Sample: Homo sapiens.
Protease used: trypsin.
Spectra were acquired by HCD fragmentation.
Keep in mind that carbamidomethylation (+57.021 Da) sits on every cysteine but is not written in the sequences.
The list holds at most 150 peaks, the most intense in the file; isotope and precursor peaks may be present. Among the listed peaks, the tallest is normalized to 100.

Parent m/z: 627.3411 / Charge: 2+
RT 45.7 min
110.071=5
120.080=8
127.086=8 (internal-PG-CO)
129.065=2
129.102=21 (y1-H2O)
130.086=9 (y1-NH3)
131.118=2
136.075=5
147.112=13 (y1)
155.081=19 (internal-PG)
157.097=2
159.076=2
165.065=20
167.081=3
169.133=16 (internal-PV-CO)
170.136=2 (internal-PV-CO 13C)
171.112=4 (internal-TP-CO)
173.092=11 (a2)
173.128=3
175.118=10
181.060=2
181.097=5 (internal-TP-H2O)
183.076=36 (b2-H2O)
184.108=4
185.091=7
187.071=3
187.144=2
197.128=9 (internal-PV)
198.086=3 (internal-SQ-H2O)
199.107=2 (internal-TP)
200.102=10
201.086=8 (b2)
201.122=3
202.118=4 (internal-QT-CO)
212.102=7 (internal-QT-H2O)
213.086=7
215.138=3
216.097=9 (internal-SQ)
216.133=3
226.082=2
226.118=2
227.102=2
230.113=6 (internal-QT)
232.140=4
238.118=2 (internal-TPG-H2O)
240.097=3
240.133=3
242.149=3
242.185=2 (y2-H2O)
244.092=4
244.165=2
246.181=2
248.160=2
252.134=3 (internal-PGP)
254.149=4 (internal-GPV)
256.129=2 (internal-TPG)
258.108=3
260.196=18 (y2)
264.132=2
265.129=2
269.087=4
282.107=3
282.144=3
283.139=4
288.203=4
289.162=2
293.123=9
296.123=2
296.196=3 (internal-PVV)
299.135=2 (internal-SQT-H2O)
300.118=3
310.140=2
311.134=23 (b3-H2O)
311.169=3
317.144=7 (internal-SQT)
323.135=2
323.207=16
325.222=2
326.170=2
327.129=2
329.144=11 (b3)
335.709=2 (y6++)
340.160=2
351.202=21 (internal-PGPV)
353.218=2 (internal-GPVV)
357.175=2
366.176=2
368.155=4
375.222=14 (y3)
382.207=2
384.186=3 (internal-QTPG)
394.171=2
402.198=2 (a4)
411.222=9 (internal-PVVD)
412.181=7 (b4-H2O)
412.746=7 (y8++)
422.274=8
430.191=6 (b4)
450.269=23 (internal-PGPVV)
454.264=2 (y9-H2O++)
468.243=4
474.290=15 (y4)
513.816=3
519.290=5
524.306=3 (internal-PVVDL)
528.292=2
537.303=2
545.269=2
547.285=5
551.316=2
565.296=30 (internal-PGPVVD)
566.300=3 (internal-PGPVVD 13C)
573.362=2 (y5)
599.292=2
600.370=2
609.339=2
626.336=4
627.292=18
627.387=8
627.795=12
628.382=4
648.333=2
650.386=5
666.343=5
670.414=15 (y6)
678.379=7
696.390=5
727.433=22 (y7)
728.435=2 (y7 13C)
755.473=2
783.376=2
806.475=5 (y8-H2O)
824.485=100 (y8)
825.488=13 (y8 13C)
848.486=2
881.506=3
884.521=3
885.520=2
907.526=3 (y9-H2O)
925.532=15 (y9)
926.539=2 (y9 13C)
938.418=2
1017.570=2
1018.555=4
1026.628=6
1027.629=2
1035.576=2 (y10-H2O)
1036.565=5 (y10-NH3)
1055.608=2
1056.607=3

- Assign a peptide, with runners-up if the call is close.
  - (ac)-ASQTPGPVVDLK - confident, 99%

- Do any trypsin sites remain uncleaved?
  Zero.

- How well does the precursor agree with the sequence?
  A theoretical m/z of 627.3404 puts the error at +1.1 ppm.

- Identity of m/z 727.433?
  The peak at m/z 727.433 is assigned to y7, which represents the last 7 residues (GPVVDLK), charge 1+.